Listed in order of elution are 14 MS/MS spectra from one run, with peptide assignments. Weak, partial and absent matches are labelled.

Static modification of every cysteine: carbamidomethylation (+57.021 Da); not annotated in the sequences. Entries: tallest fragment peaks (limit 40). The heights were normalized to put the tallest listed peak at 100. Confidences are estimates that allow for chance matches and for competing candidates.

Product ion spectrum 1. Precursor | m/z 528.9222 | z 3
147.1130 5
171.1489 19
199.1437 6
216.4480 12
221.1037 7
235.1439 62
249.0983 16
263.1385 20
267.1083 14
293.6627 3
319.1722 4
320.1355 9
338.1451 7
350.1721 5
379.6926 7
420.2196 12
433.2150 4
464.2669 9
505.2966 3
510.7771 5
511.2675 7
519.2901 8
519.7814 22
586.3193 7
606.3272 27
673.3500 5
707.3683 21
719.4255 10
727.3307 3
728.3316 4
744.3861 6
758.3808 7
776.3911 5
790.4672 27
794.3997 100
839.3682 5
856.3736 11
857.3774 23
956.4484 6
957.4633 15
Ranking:
1. EEPAAAGSGAASPAAAEK (tentative)
Fragment assignments:
y1: 147.1130
y6^2: 293.6627
y6: 586.3193
y7: 673.3500
y8: 744.3861
Probably co-isolated: VYSTSVTGSR (2+, m/z 528.77): b2 263.1385, y3 319.1722, b3 350.1721, y4 420.2196, y5 519.2901, y7 707.3683, y8 794.3997, y9 957.4633

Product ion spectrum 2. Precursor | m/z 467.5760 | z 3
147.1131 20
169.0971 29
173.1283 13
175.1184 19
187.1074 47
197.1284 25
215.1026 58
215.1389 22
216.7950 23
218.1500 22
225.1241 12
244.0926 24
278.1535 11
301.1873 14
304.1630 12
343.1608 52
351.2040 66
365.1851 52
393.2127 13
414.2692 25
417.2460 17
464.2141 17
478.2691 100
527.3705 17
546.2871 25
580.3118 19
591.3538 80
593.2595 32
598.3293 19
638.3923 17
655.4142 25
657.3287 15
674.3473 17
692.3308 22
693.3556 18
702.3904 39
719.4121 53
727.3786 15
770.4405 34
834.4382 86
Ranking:
1. QRELAEQELER (good)
Molecular formula: C57H97N19O22 | Theoretical neutral mass: 1399.7056 Da | Precursor error: +0.4 ppm | Matched intensity: 13%
Fragment assignments:
y1: 175.1184
y2: 304.1630
y3: 417.2460
y4: 546.2871
b5-H2O: 580.3118
b5: 598.3293
y5-NH3: 657.3287
y5: 674.3473
b6: 727.3786
Probably co-isolated: VDQIIM(+15.99)AK (2+, m/z 467.26): y1 147.1131, b2 215.1026, y2 218.1500, b3 343.1608, y3 365.1851, y4 478.2691, y5 591.3538, y6 719.4121, y7 834.4382

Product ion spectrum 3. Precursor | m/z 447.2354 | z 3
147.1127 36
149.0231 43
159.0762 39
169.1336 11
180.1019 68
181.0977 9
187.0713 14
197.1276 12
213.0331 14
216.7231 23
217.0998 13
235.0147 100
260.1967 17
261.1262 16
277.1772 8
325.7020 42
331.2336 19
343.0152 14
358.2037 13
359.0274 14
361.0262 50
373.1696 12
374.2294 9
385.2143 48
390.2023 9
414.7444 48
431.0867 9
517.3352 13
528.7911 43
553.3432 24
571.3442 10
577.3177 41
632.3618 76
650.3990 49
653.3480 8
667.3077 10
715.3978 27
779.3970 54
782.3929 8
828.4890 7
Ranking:
1. DAPPMEKPEVVK (good)
Molecular formula: C59H98N14O19S | Theoretical neutral mass: 1338.6853 Da | Precursor error: -0.7 ppm | Matched intensity: 27%
Fragment assignments:
y1: 147.1127
a2: 159.0762
b2: 187.0713
y10^3: 385.2143
y7^2: 414.7444
y9^2: 528.7911
y5: 571.3442
y10^2: 577.3177
y7: 828.4890

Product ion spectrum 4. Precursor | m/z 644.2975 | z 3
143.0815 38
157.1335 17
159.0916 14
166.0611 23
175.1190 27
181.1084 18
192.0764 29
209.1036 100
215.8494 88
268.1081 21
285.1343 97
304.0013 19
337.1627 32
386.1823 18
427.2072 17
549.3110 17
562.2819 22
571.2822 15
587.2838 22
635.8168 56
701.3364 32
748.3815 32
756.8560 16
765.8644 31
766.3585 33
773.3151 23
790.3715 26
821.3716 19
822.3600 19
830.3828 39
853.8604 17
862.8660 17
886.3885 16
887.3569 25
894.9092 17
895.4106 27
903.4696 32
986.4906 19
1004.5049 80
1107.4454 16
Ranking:
1. AAEEELDAEDRPAWNSK (good)
Molecular formula: C81H123N23O32 | Theoretical neutral mass: 1929.8704 Da | Precursor error: +0.1 ppm | Matched intensity: 22%
Fragment assignments:
b2: 143.0815
imm. W: 159.0916
y10^2: 587.2838
y12^2: 701.3364
y13-H2O^2: 756.8560
y13^2: 765.8644
y14-H2O^2: 821.3716
y14^2: 830.3828
y15-NH3^2: 886.3885
y15^2: 894.9092
y15^2 M+1: 895.4106

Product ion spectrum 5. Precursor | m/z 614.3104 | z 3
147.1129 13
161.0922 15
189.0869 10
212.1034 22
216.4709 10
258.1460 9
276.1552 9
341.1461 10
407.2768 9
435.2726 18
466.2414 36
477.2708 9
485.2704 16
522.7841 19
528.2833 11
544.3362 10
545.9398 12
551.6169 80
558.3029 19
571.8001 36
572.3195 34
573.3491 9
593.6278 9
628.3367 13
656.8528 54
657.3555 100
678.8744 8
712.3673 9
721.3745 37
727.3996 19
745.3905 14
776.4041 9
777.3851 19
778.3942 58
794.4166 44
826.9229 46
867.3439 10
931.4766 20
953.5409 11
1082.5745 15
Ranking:
1. TSPNEGLSGNPVDIERR (firm)
Molecular formula: C75H125N25O29 | Theoretical neutral mass: 1839.9075 Da | Precursor error: +1.0 ppm | Matched intensity: 43%
Fragment assignments:
a2: 161.0922
b2: 189.0869
a3: 258.1460
int(PNE): 341.1461
y9^2: 528.2833
y15^3: 551.6169
y10^2: 571.8001
y4: 573.3491
y11^2: 628.3367
y12^2: 656.8528
y13-H2O^2: 712.3673
y13^2: 721.3745
y14^2: 778.3942
y15^2: 826.9229

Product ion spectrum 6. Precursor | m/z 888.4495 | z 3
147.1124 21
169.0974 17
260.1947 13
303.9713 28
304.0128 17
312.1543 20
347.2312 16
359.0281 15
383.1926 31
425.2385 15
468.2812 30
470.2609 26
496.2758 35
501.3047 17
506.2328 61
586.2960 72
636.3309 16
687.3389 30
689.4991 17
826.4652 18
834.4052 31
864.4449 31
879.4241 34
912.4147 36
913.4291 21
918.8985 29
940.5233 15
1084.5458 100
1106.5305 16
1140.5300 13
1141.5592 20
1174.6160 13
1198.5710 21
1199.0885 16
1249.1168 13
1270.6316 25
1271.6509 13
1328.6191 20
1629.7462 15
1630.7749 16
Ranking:
1. APVDLPLEAESTEHPHPAAEAPGLSK (good)
Molecular formula: C117H183N31O40 | Theoretical neutral mass: 2662.3239 Da | Precursor error: +1.1 ppm | Matched intensity: 38%
Fragment assignments:
y1: 147.1124
b2: 169.0974
int(PVD): 312.1543
y3: 347.2312
b4: 383.1926
int(PVDL): 425.2385
a5: 468.2812
b5: 496.2758
y5: 501.3047
y17^2: 879.4241
y10: 940.5233
y21^2: 1084.5458
y12: 1174.6160
y23^2: 1198.5710

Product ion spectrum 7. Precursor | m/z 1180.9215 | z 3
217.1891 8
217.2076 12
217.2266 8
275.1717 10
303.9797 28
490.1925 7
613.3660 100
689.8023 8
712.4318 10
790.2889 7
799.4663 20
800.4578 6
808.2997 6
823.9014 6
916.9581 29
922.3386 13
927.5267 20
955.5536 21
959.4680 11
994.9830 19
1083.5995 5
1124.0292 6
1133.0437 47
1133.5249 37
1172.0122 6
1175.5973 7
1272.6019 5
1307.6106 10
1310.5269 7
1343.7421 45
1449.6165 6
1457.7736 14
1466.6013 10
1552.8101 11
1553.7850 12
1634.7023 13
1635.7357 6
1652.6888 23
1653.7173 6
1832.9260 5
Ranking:
1. RAEVPQSQEHWLGQAAEAPEQEAAPGGTGVLAAGK (tentative)
Fragment assignments:
y3: 275.1717
b14^2: 823.9014
y11: 927.5267
b17^2: 959.4680
b18^2: 994.9830
b24^2: 1307.6106
y17: 1552.8101

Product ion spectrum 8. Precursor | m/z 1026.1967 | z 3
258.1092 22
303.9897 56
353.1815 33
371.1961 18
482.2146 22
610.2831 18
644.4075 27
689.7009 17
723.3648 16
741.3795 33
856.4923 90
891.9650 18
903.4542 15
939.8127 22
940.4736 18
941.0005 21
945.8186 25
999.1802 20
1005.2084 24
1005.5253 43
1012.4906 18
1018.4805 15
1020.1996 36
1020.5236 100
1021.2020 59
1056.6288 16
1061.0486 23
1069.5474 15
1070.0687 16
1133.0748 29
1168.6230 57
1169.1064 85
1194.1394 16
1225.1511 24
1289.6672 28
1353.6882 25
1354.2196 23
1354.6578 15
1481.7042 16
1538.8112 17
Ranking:
1. ELQEQLAQQQVHVEM(+15.99)DVAKPDLTAALR (good)
Molecular formula: C131H218N38O45S | Theoretical neutral mass: 3075.5659 Da | Precursor error: +0.8 ppm | Matched intensity: 47%
Fragment assignments:
int(QE): 258.1092
b3-H2O: 353.1815
b3: 371.1961
b5-H2O: 610.2831
y6: 644.4075
b6-H2O: 723.3648
b6: 741.3795
y8: 856.4923
b8: 940.4736
y17^2: 941.0005
parent-H2O^3: 1020.1996
parent-NH3^3: 1020.5236
y20^2: 1133.0748
y21^2: 1168.6230
y22^2: 1225.1511
y24^2: 1353.6882

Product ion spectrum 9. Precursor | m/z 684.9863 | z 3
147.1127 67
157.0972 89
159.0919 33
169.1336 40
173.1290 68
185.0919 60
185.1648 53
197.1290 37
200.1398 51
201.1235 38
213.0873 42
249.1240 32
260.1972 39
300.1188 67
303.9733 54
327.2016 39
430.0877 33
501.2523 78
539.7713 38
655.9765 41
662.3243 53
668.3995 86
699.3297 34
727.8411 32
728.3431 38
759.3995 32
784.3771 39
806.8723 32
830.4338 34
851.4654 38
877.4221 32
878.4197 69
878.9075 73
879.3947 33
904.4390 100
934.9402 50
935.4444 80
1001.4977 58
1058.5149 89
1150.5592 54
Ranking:
1. SPDWLMHQGPPDTAEMIK (firm)
Molecular formula: C90H137N23O28S2 | Theoretical neutral mass: 2051.9445 Da | Precursor error: -3.6 ppm | Matched intensity: 53%
Fragment assignments:
y1: 147.1127
a2: 157.0972
imm. W: 159.0919
b2: 185.0919
int(PD): 213.0873
y2: 260.1972
b3: 300.1188
y9^2: 501.2523
y17^3: 655.9765
y12^2: 662.3243
y13^2: 727.8411
y13^2 M+1: 728.3431
y14^2: 784.3771
y15^2: 877.4221
y8: 904.4390
y16^2: 934.9402
y16^2 M+1: 935.4444
y9: 1001.4977
y10: 1058.5149

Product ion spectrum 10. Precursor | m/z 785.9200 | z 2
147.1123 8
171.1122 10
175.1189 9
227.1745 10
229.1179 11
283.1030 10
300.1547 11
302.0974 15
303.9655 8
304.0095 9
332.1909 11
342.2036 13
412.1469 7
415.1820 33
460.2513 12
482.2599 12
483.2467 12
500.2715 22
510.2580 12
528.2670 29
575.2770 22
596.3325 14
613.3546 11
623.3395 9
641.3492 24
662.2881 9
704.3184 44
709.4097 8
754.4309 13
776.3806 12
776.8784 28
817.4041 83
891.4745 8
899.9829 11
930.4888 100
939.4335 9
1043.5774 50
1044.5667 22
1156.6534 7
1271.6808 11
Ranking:
1. LGEDLLLLEDQNAK (firm)
Molecular formula: C68H115N17O25 | Theoretical neutral mass: 1569.8250 Da | Precursor error: +0.3 ppm | Matched intensity: 75%
Fragment assignments:
y1: 147.1123
b2: 171.1122
int(LL): 227.1745
int(DL): 229.1179
b3: 300.1547
int(GED): 302.0974
y3: 332.1909
int(DLL): 342.2036
b4: 415.1820
y4: 460.2513
a5: 500.2715
b5-H2O: 510.2580
b5: 528.2670
y5: 575.2770
a6: 613.3546
b6-H2O: 623.3395
b6: 641.3492
y6: 704.3184
b7: 754.4309
y7: 817.4041
y8: 930.4888
y9: 1043.5774
y10: 1156.6534
y11: 1271.6808

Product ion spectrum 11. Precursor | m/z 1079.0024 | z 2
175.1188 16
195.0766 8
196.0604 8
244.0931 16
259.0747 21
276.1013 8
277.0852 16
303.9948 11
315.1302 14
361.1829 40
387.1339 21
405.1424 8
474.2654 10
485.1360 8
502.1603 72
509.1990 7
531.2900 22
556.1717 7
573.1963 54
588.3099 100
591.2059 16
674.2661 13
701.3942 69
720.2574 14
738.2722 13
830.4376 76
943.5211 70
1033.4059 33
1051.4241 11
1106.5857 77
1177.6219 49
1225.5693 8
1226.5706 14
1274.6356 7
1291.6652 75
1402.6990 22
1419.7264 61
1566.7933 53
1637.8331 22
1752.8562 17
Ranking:
1. EM(+15.99)QDAFQNAYLELGGLGER (firm)
Molecular formula: C92H141N25O33S | Theoretical neutral mass: 2155.9844 Da | Precursor error: +2.7 ppm | Matched intensity: 92%
Fragment assignments:
y1: 175.1188
int(QD): 244.0931
b2-H2O: 259.0747
int(M(+15.99)Q): 276.1013
b2: 277.0852
int(QDA): 315.1302
y3: 361.1829
b3-H2O: 387.1339
b3: 405.1424
y4: 474.2654
b4-H2O: 502.1603
y5: 531.2900
b5-H2O: 573.1963
y6: 588.3099
b5: 591.2059
y7: 701.3942
b6: 738.2722
y8: 830.4376
y9: 943.5211
b9-H2O: 1033.4059
b9: 1051.4241
y10: 1106.5857
y11: 1177.6219
y12-NH3: 1274.6356
y12: 1291.6652
y13-NH3: 1402.6990
y13: 1419.7264
y14: 1566.7933
y15: 1637.8331
y16: 1752.8562

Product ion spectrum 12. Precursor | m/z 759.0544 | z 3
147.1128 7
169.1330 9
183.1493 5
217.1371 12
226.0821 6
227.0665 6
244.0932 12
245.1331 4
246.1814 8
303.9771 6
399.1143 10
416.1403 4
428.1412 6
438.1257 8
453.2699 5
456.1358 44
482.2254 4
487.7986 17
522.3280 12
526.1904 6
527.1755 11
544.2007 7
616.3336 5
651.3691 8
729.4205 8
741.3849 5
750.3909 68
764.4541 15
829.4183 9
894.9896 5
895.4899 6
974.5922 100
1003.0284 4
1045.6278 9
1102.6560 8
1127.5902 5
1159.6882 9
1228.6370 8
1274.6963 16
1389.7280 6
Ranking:
1. LMNESLM(+15.99)LVTALNPHIGYDK (good)
Molecular formula: C100H163N25O31S2 | Theoretical neutral mass: 2274.1388 Da | Precursor error: +1.1 ppm | Matched intensity: 10%
Fragment assignments:
y1: 147.1128
a2: 217.1371
b2: 245.1331
y4: 482.2254
y7: 829.4183
y10: 1127.5902
y11: 1228.6370
Probably co-isolated: QDDGGAPILEYIVK (2+, m/z 759.40): b2 244.0932, y2 246.1814, b4 416.1403, y4 522.3280, b6 544.2007, y5 651.3691, y6 764.4541, y8 974.5922, y9 1045.6278, y10 1102.6560, y12 1274.6963, y13 1389.7280

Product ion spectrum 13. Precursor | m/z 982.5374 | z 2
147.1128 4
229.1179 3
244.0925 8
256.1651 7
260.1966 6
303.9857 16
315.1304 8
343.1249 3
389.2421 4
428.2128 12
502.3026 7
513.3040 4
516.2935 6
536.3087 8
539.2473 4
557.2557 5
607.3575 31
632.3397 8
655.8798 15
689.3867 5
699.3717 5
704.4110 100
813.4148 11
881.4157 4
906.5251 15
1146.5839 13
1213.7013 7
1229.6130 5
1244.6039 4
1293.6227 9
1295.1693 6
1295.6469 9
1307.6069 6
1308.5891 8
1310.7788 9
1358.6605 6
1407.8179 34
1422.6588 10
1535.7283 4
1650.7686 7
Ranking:
1. DASSPVPPPPIPPPVPPFR (good)
Molecular formula: C94H142N22O24 | Theoretical neutral mass: 1963.0567 Da | Precursor error: +1.8 ppm | Matched intensity: 54%
Fragment assignments:
b4-H2O: 343.1249
int(PPPPI): 502.3026
y4: 516.2935
b6-H2O: 539.2473
b6: 557.2557
y11^2: 607.3575
y12^2: 655.8798
y13^2: 704.4110
y8: 906.5251
y11: 1213.7013
y12: 1310.7788
y13: 1407.8179
Probably co-isolated: IAQDLEM(+15.99)YGINYFEIK (2+, m/z 981.98): y1 147.1128, y2 260.1966, y3 389.2421, b4 428.2128, y4 536.3087, y5 699.3717, y6 813.4148, y9 1146.5839, y10 1293.6227, y11 1422.6588, y13 1650.7686

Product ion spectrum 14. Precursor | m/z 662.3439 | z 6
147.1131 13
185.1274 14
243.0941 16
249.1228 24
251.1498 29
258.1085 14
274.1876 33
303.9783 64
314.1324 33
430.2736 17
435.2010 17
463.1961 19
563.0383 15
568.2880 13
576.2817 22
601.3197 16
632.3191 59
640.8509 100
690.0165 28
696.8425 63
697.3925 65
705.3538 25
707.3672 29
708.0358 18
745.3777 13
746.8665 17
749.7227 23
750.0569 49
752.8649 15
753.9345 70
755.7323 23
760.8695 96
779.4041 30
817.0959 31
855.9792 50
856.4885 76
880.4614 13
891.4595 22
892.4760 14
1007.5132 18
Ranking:
1. IHEEEVRELQEQLAQQQVHVEM(+15.99)DVAKPDLTAALR (good)
Molecular formula: C169H278N50O58S | Theoretical neutral mass: 3968.0062 Da | Precursor error: +3.4 ppm | Matched intensity: 35%
Fragment assignments:
b2: 251.1498
y4: 430.2736
b9^2: 568.2880
b10^2: 632.3191
b11^2: 696.8425
y20^3: 755.7323
b12^2: 760.8695
y21^3: 779.4041
y22^3: 817.0959
y8: 856.4885
y16^2: 891.4595

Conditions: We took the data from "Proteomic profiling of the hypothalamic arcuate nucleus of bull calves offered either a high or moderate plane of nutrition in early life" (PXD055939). The sample originates from Bos taurus. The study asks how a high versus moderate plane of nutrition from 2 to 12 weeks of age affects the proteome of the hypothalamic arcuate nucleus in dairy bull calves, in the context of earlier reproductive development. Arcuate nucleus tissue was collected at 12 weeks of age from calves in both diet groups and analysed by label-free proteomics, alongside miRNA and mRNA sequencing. Experimental condition: material: hypothalamic arcuate nucleus. Proteins were cut into peptides with trypsin. How were the spectra acquired? On Q Exactive HF, using HCD.